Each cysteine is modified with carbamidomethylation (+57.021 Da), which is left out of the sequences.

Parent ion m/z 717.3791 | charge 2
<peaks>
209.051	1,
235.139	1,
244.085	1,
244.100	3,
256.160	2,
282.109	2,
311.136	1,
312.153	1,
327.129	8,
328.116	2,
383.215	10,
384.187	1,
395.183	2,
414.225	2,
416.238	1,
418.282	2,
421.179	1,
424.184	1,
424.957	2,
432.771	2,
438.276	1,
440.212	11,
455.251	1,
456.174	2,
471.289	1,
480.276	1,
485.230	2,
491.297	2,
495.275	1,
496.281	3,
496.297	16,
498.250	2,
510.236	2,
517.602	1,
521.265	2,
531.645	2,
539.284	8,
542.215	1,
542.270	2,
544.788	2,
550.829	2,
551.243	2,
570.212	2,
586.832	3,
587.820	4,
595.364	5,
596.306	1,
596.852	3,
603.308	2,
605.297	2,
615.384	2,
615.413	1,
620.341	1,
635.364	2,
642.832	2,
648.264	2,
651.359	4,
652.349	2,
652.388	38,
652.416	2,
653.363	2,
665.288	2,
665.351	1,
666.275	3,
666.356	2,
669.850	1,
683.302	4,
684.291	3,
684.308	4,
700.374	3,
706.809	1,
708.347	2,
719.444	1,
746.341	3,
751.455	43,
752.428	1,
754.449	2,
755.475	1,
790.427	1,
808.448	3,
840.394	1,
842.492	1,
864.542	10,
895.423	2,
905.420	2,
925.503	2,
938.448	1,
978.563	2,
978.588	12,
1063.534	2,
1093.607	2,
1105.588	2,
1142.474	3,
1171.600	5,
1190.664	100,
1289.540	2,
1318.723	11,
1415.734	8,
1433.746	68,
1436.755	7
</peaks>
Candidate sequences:
  DQPDNIVGVLHAR (very high, 99%)
PTMs: none; Elemental formula: C61H100N20O20; Monoisotopic mass: 1432.7423 Da; Intensity explained: 71%; Bonds covered: 10 of 12; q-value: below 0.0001; Measured neutral mass: 1432.744 Da; Stretches of unproven order: H11-R13
Peak identities: 327.129 -> internal-PDN, 383.215 -> y3, 432.771 -> y8++, 440.212 -> internal-PDNI, 456.174 -> b4, 496.297 -> y4, 539.284 -> internal-PDNIV, 542.215 -> a5, 570.212 -> b5, 586.832 -> y11-H2O++, 595.364 -> y5, 596.306 -> internal-PDNIVG, 635.364 -> y6-NH3, 651.359 -> y12-NH3++, 652.388 -> y6, 665.288 -> b6-H2O, 666.275 -> b6-NH3, 683.302 -> b6, 751.455 -> y7, 864.542 -> y8, 938.448 -> b9, 978.588 -> y9, 1093.607 -> y10, 1190.664 -> y11, 1318.723 -> y12, 1433.746 -> precursor

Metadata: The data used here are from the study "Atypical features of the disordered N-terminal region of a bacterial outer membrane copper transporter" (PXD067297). Sample: Caulobacter vibrioides NA1000. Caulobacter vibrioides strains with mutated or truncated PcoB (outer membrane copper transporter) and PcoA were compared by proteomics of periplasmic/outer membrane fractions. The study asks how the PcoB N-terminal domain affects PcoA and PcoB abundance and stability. Sample details: strain: NA1000; medium: PYE. The digesting enzyme was trypsin. MS/MS acquired on timsTOF Pro.